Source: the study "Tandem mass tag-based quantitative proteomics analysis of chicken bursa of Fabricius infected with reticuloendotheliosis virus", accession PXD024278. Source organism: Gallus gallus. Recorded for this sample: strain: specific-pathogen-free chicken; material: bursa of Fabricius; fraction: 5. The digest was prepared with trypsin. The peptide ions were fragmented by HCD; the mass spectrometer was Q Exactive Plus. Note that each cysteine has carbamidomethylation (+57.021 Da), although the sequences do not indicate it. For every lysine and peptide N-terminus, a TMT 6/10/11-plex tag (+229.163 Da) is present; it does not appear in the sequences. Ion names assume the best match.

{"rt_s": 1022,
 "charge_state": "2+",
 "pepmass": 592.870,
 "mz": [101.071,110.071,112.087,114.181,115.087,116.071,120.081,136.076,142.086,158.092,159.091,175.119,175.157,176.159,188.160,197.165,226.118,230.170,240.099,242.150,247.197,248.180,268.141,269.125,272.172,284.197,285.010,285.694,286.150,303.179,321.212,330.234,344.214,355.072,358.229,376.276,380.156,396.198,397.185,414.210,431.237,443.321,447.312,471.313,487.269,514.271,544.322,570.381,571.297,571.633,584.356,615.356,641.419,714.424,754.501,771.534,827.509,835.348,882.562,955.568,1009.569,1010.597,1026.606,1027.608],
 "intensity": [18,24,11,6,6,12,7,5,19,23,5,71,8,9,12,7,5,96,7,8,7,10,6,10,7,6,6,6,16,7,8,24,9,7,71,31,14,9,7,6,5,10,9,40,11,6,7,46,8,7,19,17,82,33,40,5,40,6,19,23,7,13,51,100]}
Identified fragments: 175.12: y1 | 303.18: y2 | 431.24: y3 | 544.32: y4 | 615.36: y5 | 714.42: y6 | 827.51: y7 | 358.23: b1 | 471.31: b2 | 570.38: b3 | 641.42: b4 | 754.50: b5 | 882.56: b6 | 158.09: y1-NH3 | 286.15: y2-NH3 | 414.21: y3-NH3 | 330.23: a1 | 443.32: a2 | 584.36: prec-NH3^2 | 242.15: int(LQ) | 284.20: int(IVA) | 101.07: immonium Q | 112.09: immonium R-NH3 | 230.17: whole tag
Candidate: QIVALQQR
Estimated confidence: 99%
Not ruled out: none found
Modified residues: only the fixed ones; Intensity explained: 58%; Protein match: Mitotic spindle assembly checkpoint protein MAD1 (MAD1L1, A0A8V0ZC99); Organism: Gallus gallus; Observed mass: 1183.725 Da; Order not shown by the fragments: none